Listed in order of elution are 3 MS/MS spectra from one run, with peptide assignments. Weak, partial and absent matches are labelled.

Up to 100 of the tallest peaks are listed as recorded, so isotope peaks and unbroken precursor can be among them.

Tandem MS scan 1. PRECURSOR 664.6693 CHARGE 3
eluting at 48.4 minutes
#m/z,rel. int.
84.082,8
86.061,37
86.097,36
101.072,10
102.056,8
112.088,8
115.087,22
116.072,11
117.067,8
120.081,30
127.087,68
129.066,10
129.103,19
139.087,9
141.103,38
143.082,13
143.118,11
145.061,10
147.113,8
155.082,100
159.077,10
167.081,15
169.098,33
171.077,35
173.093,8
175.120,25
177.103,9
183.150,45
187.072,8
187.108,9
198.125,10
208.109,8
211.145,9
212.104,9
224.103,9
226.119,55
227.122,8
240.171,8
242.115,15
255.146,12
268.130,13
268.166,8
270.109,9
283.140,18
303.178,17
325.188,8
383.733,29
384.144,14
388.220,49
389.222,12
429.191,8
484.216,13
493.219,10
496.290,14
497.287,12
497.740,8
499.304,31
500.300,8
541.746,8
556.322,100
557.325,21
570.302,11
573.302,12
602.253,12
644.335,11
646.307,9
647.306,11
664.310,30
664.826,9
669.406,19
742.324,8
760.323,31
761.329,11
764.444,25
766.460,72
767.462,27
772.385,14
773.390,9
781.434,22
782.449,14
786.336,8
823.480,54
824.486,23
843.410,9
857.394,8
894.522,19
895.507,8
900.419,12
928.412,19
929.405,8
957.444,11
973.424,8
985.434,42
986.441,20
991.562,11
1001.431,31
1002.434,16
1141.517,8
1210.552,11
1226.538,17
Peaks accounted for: nothing assigned
First choice: no reliable match

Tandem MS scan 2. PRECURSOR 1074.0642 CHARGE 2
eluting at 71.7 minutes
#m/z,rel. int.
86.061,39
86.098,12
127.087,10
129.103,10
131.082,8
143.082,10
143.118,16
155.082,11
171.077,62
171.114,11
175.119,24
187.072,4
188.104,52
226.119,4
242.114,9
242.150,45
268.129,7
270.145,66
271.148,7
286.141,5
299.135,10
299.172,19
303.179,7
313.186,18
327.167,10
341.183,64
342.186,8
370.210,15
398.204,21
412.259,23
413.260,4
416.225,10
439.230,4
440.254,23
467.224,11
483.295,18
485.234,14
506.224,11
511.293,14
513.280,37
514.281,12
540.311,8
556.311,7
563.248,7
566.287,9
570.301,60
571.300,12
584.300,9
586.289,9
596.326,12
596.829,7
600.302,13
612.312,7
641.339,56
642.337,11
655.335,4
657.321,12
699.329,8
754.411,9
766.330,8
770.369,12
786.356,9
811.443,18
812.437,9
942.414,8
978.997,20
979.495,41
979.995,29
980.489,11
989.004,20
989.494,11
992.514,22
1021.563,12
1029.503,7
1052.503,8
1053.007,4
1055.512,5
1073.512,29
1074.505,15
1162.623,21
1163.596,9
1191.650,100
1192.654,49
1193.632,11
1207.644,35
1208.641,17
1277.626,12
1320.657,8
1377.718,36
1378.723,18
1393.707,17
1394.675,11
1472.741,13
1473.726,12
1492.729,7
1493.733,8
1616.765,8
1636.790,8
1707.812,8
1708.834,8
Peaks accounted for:
immonium L/I 86.098
a2 143.118
b2 171.114
y1 175.119
AGP internal 226.119
P[Oxidation]GA internal 242.114
GIA internal 242.150
GPP[Oxidation] internal 268.129
P[Oxidation]GV internal 270.145
P[Oxidation]GV internal M+1 271.148
VGE internal 286.141
GIAG internal 299.172
y3 303.179
a4 313.186
b4 341.183
b4 M+1 342.186
P[Oxidation]GVAG internal 398.204
a5 412.259
a5 M+1 413.260
y4 416.225
b5 440.254
a6 483.295
P[Oxidation]GVAGS internal 485.234
b6 511.293
y5 513.280
y5 M+1 514.281
y6 570.301
y6 M+1 571.300
y7 641.339
y7 M+1 642.337
b8 655.335
b9 754.411
b10 811.443
y22++ 989.004
y13 1207.644
y13 M+1 1208.641
b16 1393.707
First choice: GLP[Oxidation]GVAGSVGEP[Oxidation]GP[Oxidation]LGIAGPP[Oxidation]GAR
Confidence: moderate, 75%

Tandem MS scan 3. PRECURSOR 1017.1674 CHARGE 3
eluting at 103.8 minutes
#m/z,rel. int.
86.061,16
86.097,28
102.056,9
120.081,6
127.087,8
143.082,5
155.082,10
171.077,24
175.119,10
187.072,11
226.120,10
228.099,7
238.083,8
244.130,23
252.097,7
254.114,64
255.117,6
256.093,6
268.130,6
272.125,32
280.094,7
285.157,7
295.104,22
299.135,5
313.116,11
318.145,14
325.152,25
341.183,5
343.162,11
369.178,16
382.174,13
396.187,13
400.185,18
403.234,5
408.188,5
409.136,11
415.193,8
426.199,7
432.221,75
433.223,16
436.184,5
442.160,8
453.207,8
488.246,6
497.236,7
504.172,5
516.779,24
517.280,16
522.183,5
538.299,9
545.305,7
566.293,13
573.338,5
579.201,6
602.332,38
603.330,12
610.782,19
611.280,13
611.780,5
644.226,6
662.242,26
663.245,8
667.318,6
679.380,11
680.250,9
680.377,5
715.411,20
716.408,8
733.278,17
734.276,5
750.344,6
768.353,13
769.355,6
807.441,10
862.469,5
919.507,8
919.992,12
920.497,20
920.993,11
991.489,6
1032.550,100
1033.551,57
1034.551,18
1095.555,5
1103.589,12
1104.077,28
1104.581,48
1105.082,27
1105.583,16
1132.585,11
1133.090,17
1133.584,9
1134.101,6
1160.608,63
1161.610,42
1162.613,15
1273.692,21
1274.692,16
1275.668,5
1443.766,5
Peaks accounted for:
immonium L/I 86.097
immonium E 102.056
immonium F 120.081
a2 143.082
b2 171.077
y1 175.119
AGP internal 226.120
P[Oxidation]GT-H2O internal 254.114
P[Oxidation]GT-H2O internal M+1 255.117
GPP[Oxidation] internal 268.130
P[Oxidation]GT internal 272.125
GAP[Oxidation]G internal 299.135
P[Oxidation]GF internal 318.145
GPP[Oxidation]G internal 325.152
GLP[Oxidation]G internal 341.183
P[Oxidation]GTA internal 343.162
PP[Oxidation]GT internal 369.178
P[Oxidation]GPQ internal 396.187
P[Oxidation]GTAG internal 400.185
y4-NH3 415.193
y4 432.221
y4 M+1 433.223
P[Oxidation]GPQG internal 453.207
P[Oxidation]GTAGP internal 497.236
y10++ 516.779
y10++ M+1 517.280
y5 545.305
P[Oxidation]GPQGL internal 566.293
y6 602.332
y6 M+1 603.330
y7 715.411
y7 M+1 716.408
y9 919.507
y19++ 919.992
y19++ M+1 920.497
y19++ M+2 920.993
y10 1032.550
y10 M+1 1033.551
y10 M+2 1034.551
y11 1103.589
y23++ 1104.077
y23++ M+1 1104.581
y23++ M+2 1105.082
y23++ M+3 1105.583
y24++ 1132.585
y24++ M+1 1133.090
y24++ M+2 1133.584
y12 1160.608
y12 M+1 1161.610
y12 M+2 1162.613
y13 1273.692
y13 M+1 1274.692
First choice: GP[Oxidation]SGEP[Oxidation]GTAGPP[Oxidation]GTP[Oxidation]GPQGLLGAP[Oxidation]GFLGLP[Oxidation]GSR
Confidence: very weak, 30%

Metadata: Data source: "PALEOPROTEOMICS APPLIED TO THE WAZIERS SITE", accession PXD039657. Ancient mammalian bones (about 130,000–120,000 years old, late Chibanian/early Upper Pleistocene) from an archaeological site with Neanderthal traces were analysed by proteomics to identify taxa from small samples. Collagen I peptides were matched to modern sequences by homology for taxonomic classification. Sample conditions: material: ancient bone (Pleistocene); extract: eFASP tryptic digest. The enzyme used for digestion was trypsin. Note that the instrument was Q Exactive Plus.